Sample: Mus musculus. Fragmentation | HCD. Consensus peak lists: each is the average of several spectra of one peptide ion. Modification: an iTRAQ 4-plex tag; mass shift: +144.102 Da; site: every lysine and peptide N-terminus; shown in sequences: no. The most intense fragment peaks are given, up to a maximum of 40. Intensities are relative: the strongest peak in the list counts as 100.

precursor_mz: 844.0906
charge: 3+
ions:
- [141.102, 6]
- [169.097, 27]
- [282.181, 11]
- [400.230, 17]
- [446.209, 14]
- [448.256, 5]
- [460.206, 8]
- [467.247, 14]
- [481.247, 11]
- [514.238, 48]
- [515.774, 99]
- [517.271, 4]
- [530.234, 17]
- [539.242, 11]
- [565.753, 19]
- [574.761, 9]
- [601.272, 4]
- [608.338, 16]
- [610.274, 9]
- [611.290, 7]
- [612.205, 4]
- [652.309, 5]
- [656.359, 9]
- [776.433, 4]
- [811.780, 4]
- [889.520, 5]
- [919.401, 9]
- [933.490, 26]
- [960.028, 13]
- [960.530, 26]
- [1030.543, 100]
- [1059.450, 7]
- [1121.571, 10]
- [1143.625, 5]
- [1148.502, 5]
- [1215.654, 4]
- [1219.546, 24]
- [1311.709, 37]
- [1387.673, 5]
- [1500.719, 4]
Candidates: {"GDGGT(ph)PPIGTAAPALPPLAHDAPGR": 0.90}
Modifications: phosphorylation on T5 | Formula: C105[13C]3H173N31[15N]O36P | Theoretical neutral mass: 2529.2499 Da | Bonds covered: 9 of 24 | Organism: Mus musculus
Annotation: int(AP-CO) at 141.102, int(AP) at 169.097, int(PAL) at 282.181, y(4) at 400.230, y(9)^2+ at 467.247, b(5)-H3PO4 at 514.238, y(10)^2+ at 515.774, b(6)-H3PO4 at 611.290, y(6) at 652.309, y(13)^2+ at 656.359, b(8) at 919.401, y(9) at 933.490, y(20)^2+ at 960.028, y(20)^2+ iso1 at 960.530, y(10) at 1030.543, b(10)-H2O at 1059.450, b(12)-H3PO4 at 1121.571, y(11) at 1143.625, b(11) at 1148.502, b(12) at 1219.546, y(13) at 1311.709, b(15) at 1500.719